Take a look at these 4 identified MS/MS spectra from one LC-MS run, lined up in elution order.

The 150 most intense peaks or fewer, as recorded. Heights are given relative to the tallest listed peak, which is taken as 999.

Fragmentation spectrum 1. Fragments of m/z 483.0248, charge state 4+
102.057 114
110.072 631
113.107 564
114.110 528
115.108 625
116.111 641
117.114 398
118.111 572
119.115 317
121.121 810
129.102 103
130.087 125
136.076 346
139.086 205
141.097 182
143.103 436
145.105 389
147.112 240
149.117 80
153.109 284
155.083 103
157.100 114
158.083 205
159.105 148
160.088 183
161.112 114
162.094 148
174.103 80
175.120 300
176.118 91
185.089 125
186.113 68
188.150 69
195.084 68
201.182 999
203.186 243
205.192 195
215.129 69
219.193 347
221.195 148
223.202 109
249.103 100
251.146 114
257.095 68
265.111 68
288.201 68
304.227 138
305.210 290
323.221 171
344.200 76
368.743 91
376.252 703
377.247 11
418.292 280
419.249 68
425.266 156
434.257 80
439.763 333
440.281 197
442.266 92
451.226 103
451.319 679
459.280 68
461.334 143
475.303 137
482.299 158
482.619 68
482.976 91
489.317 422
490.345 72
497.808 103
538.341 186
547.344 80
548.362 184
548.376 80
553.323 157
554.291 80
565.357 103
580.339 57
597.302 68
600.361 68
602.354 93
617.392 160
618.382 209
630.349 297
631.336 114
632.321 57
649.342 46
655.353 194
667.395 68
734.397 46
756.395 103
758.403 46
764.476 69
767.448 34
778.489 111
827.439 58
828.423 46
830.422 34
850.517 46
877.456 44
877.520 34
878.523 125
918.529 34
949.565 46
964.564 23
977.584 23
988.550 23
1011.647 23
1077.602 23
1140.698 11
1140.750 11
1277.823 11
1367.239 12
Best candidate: (+304.21)-RGVFNVQM(+15.99)EPK(+304.21)
P(correct): 0.90
Calculated monoisotopic mass: 1928.0763 Da | Backbone bonds with an ion: 7 of 10 | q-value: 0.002
Fragment matches: 451.319 y1, 548.376 y2, 617.392 b3, 764.476 b4, 878.523 b5, 439.763 b5^2, 977.584 b6, 553.323 b7^2, 490.345 a2, 850.517 a5, 102.057 immonium E, 113.107 reporter ion, 114.110 reporter ion, 115.108 reporter ion, 116.111 reporter ion, 117.114 reporter ion, 118.111 reporter ion, 119.115 reporter ion, 121.121 reporter ion
Further peaks fit a co-eluting peptide: (+304.21)-ALEATTEHIR, 3+, precursor 482.28. Ions: 175.120 y1, 288.201 y2, 425.266 y3, 618.382 b3, 655.353 y5, 827.439 y7

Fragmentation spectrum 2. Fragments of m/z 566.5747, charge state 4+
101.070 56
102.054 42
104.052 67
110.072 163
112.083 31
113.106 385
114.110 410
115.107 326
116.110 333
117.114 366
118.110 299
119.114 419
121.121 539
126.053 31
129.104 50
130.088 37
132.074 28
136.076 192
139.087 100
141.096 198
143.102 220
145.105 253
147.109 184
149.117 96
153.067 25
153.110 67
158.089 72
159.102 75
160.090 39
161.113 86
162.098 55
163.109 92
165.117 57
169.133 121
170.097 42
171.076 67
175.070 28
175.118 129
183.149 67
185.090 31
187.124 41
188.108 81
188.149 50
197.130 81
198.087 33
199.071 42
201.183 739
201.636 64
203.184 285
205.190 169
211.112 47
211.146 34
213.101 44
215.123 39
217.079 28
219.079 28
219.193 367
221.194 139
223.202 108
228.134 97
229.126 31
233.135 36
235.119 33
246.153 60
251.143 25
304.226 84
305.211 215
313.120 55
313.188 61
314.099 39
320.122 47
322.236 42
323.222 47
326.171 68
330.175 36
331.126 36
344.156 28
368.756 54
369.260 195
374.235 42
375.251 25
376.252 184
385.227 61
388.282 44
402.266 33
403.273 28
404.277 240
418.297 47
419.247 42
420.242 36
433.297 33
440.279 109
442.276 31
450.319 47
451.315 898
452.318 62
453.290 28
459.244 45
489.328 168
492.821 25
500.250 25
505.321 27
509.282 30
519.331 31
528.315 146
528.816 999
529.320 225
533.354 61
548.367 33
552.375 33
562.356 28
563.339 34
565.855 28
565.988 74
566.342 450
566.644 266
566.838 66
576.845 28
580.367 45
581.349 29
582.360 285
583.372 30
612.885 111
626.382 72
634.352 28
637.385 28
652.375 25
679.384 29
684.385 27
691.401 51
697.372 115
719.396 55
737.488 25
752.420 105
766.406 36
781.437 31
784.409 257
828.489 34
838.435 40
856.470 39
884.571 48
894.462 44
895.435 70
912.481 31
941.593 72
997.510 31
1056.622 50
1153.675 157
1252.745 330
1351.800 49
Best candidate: (+304.21)-K(+304.21)FGDPVVQSDMK(+304.21)
P(correct): 0.99
Calculated monoisotopic mass: 2262.2810 Da | Backbone bonds with an ion: 11 of 11 | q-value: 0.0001
Fragment matches: 451.315 y1, 582.360 y2, 697.372 y3, 784.409 y4, 912.481 y5, 369.260 b1^2, 884.571 b2, 941.593 b3, 1056.622 b4, 528.816 b4^2, 1153.675 b5, 1252.745 b6, 1351.800 b7, 766.406 y4-H2O, 894.462 y5-H2O, 895.435 y5-NH3, 320.122 FGD internal, 101.070 immonium Q, 104.052 immonium M, 305.211 intact tag, 113.106 reporter ion, 114.110 reporter ion, 115.107 reporter ion, 116.110 reporter ion, 117.114 reporter ion, 118.110 reporter ion, 119.114 reporter ion, 121.121 reporter ion, 452.318 y1 isotope, 529.320 b4^2 isotope

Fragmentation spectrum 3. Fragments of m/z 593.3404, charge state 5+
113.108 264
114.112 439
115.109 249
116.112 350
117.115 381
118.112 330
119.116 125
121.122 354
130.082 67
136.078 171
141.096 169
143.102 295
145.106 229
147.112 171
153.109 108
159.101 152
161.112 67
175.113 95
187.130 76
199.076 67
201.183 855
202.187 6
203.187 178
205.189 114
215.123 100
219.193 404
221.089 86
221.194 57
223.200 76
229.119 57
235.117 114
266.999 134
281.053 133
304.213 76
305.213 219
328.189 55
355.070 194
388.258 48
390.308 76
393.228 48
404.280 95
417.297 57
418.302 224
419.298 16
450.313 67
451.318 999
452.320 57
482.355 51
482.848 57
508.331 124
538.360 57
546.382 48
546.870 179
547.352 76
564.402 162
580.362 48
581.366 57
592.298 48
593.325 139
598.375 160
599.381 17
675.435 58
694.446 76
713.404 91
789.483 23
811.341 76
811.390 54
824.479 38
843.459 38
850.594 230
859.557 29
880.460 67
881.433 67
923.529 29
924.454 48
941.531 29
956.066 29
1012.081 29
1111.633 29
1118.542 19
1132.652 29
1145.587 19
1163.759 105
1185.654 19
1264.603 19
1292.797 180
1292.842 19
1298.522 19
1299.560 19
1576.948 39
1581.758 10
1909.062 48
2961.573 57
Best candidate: (+304.21)-LK(+304.21)LEAELGNM(+15.99)QGLVEDFK(+304.21)
P(correct): 0.99
Calculated monoisotopic mass: 2961.6613 Da | Backbone bonds with an ion: 12 of 17 | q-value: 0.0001
Fragment matches: 451.318 y1, 598.375 y2, 713.404 y3, 941.531 y5, 1111.633 y7, 418.302 b1, 850.594 b2, 546.870 b4^2, 1163.759 b5, 1292.797 b6, 1576.948 b9, 1909.062 b12, 581.366 y2-NH3, 923.529 y5-H2O, 417.297 b2-NH3^2, 538.360 b4-NH3^2, 694.446 b7-H2O^2, 390.308 a1, 675.435 K(+304.21)LE internal, 305.213 intact tag, 113.108 reporter ion, 114.112 reporter ion, 115.109 reporter ion, 116.112 reporter ion, 117.115 reporter ion, 118.112 reporter ion, 119.116 reporter ion, 121.122 reporter ion, 452.320 y1 isotope, 599.381 y2 isotope

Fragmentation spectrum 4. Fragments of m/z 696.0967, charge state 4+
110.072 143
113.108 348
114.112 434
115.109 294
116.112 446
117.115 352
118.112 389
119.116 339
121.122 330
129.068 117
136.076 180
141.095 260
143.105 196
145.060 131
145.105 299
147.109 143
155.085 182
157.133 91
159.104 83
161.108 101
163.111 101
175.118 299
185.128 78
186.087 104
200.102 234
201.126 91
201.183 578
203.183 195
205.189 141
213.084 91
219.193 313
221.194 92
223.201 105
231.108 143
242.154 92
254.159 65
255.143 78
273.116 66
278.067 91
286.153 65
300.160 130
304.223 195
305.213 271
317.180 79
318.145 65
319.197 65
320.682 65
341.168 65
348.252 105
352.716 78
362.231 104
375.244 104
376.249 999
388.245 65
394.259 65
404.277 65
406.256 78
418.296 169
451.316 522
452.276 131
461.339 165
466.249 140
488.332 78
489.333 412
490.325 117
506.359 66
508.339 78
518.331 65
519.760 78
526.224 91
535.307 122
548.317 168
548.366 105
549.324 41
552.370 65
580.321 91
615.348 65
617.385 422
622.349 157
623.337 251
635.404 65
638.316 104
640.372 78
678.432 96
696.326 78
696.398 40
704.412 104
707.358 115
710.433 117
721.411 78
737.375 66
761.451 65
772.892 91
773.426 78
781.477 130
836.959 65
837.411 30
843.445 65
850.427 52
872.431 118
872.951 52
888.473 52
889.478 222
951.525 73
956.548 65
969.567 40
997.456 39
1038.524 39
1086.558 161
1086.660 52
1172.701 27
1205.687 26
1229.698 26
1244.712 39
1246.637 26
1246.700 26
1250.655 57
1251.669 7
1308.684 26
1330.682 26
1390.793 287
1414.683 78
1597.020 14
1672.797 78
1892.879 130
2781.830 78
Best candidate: (+304.21)-ALQSGQC(+45.99)AGAALDVFTEEPPRDR
P(correct): 0.99
Calculated monoisotopic mass: 2780.3529 Da | Backbone bonds with an ion: 13 of 22 | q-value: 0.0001
Fragment matches: 175.118 y1, 320.682 y5^2, 737.375 y12^2, 772.892 y13^2, 1672.797 y15, 872.431 y16^2, 1892.879 y17, 376.249 b1, 489.333 b2, 617.385 b3, 704.412 b4, 761.451 b5, 1246.637 b21^2, 273.116 y2-NH3, 622.349 y5-H2O, 623.337 y5-NH3, 348.252 a1, 461.339 a2, 200.102 AGA internal, 305.213 intact tag, 113.108 reporter ion, 114.112 reporter ion, 115.109 reporter ion, 116.112 reporter ion, 117.115 reporter ion, 118.112 reporter ion, 119.116 reporter ion, 121.122 reporter ion

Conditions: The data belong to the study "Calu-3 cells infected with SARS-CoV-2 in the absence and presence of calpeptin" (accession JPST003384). The analysed material came from Homo sapiens. The study examines how the proteome of the human lung adenocarcinoma cell line Calu-3 changes on SARS-CoV-2 infection. Infection was done with and without calpeptin, a cysteine protease inhibitor that acts on the viral protease Mpro and on host cathepsin L and calpain. Each sample was fractionated, apparently by cation exchange, and the fractions were analysed by LC-MS/MS. Experimental condition: strain: Calu-3; material: cells. Digestion was done with trypsin. Spectrometer: TripleTOF 5600.